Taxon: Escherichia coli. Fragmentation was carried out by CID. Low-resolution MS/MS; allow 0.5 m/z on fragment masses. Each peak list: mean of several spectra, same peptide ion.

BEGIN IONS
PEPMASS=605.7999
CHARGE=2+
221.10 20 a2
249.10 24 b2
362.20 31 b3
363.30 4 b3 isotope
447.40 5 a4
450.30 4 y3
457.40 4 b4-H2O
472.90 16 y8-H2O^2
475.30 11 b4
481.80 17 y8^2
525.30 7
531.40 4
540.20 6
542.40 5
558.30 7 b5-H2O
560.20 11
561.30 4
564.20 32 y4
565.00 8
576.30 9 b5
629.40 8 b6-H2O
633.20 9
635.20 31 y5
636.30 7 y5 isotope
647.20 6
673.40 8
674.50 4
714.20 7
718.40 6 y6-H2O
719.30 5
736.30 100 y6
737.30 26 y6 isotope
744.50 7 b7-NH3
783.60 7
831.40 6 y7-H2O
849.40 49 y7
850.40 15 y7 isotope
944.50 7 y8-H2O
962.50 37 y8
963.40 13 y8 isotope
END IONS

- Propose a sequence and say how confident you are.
  TFLLTANM(ox)HF (99%)

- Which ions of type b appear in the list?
  b2, b3, b4 and b5.